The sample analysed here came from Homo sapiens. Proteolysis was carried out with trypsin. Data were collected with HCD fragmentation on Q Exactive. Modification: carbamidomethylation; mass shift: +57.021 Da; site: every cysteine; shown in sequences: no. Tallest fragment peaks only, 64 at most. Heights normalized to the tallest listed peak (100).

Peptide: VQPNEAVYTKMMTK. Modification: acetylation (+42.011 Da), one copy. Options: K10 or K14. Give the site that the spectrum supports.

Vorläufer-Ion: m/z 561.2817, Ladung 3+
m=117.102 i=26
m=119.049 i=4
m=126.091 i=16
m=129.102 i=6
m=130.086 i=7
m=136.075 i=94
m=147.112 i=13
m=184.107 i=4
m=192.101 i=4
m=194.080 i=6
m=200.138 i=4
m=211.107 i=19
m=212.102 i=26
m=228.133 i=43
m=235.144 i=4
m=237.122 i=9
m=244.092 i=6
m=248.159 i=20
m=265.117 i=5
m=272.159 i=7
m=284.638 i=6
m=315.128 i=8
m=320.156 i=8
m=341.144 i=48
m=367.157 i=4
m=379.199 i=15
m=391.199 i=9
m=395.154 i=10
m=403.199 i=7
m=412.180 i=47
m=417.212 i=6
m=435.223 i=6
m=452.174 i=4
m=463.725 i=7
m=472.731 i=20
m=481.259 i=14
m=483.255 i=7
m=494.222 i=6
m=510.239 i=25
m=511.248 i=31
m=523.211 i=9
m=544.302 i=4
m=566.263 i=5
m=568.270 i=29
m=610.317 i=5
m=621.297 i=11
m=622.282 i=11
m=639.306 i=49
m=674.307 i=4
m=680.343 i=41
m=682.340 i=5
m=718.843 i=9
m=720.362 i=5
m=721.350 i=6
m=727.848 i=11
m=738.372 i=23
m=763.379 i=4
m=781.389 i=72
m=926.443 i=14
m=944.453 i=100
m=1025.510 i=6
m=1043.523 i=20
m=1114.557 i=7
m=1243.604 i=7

Ion evidence (y2 at 248.159, y3 at 379.199 and y4 at 510.239) fits K10, not K14. It is on K10, making the peptide VQPNEAVYTK[Acetyl]MMTK.

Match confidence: probable
Ion assignments:
* 126.09 = immonium K(ac)-NH3
* 129.10 = y1-H2O
* 130.09 = y1-NH3
* 136.08 = immonium Y
* 147.11 = y1
* 184.11 = internal PN-CO
* 200.14 = a2
* 211.11 = b2-NH3
* 212.10 = internal PN
* 228.13 = b2
* 237.12 = internal YT-CO
* 244.09 = internal NE
* 248.16 = y2
* 265.12 = internal YT
* 272.16 = internal TK[Acetyl]
* 315.13 = internal NEA
* 341.14 = internal PNE
* 379.20 = y3
* 391.20 = y6^2+
* 403.20 = internal TK[Acetyl]M
* 412.18 = internal PNEA
* 417.21 = internal YTK[Acetyl]-H2O
* 435.22 = internal YTK[Acetyl]
* 463.73 = y7-H2O^2+
* 472.73 = y7^2+
* 510.24 = y4
* 511.25 = internal PNEAV
* 566.26 = internal YTK[Acetyl]M
* 568.27 = b5
* 621.30 = b6-H2O
* 622.28 = b6-NH3
* 639.31 = b6
* 674.31 = internal PNEAVY
* 680.34 = y5
* 718.84 = y12-H2O^2+
* 720.36 = b7-H2O
* 721.35 = b7-NH3
* 727.85 = y12^2+
* 738.37 = b7
* 763.38 = y6-H2O
* 781.39 = y6
* 926.44 = y7-H2O
* 944.45 = y7
* 1025.51 = y8-H2O
* 1043.52 = y8
* 1114.56 = y9
* 1243.60 = y10